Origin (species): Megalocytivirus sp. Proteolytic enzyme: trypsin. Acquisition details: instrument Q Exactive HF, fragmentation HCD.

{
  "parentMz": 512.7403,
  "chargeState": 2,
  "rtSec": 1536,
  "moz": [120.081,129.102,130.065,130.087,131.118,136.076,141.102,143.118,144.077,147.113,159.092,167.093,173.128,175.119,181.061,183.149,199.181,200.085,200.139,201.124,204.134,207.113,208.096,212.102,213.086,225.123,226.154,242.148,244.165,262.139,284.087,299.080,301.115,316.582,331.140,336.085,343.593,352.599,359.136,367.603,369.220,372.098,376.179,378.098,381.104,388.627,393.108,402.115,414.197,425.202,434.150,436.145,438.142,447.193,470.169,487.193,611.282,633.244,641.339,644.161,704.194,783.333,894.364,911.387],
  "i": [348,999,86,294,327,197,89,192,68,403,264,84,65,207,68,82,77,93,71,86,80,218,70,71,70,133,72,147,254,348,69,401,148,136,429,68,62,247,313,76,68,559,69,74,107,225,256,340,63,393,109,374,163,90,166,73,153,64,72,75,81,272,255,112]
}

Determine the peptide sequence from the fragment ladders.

Precursor record: m/z 512.7403 | charge 2+ | neutral mass 1023.466 Da.

Series: y; read from: C-terminus; start: water plus a proton (19.018):
y1 147.113: +128.095 = K
y2 262.139: +115.026 = D
y3 425.202: +163.063 = Y
y4 611.282: +186.080 = W
y5 783.333: +172.051 = D(+57.02)
y6 911.387: +128.054 = Q
From the last y ion to the whole peptide (MH+): 113.09 = L/I

b ions, from the N-terminus, starting at a proton (1.007):
b2 242.148: +241.141 = a gap that fits L/I + Q (order open)
b3 414.197: +172.049 = D(+57.02)

IQD[Carbamidomethyl]WYDK, calculated mass 1023.466 Da, is the peptide that was matched. Caveat: nothing in these steps tells L from I.

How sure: high
Ion assignments: 129.102 [y1-H2O] | 130.087 [y1-NH3] | 136.076 [immonium Y] | 147.113 [y1] | 159.092 [immonium W] | 225.123 [b2-NH3] | 242.148 [b2] | 262.139 [y2] | 414.197 [b3] | 425.202 [y3] | 447.193 [y6-H2O^2] | 487.193 [internal-QD[Carbamidomethyl]W] | 611.282 [y4] | 783.333 [y5] | 894.364 [y6-NH3] | 911.387 [y6]